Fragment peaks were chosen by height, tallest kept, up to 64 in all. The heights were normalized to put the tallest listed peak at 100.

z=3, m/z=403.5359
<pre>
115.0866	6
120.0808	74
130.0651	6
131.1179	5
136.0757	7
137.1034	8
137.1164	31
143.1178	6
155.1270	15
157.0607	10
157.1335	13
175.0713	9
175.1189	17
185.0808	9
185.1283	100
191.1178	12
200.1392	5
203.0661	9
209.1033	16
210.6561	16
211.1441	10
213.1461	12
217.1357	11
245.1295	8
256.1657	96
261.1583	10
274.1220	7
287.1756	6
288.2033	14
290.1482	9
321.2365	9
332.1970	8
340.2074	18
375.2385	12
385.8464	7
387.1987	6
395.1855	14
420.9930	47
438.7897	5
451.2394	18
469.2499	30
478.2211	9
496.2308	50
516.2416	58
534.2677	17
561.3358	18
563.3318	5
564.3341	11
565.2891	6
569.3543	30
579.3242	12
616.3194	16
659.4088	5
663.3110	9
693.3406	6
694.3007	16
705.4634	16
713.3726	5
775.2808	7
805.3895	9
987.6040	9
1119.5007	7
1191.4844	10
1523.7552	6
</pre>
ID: AHWTPFEGQK[+8.0142]
Confidence in the match: 0.99
Modifications: a heavy SILAC label on K10
Theoretical neutral mass: 1207.5866 Da
Error: -0.6 ppm
Explained intensity: 28%
Bond coverage: 7 of 9
Species: Homo sapiens
Measured neutral mass: 1207.586 Da
Stretches of unproven order: A1-H2, G8-Q9
Peak labels:
  120.08 Imm-F
  137.12 y1-H2O
  155.13 y1
  209.10 b2
  340.21 y3
  395.19 b3
  451.24 y4-H2O
  469.25 y4
  478.22 b4-H2O
  496.23 b4
  616.32 y5
  713.37 y6

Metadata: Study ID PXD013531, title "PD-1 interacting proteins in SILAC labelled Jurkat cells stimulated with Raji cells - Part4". The biological material was derived from Homo sapiens. Experimental condition: strain: Jurkat T cells with heavy-labelled Raji B cells; material: PD-1-OST affinity-purified complexes from cell lysate; extract: Strep-Tactin affinity purification. Protein cleavage by trypsin. Run on Orbitrap Fusion Lumos. Processing: isotope clusters collapsed and converted to charge 1; other peaks left as measured.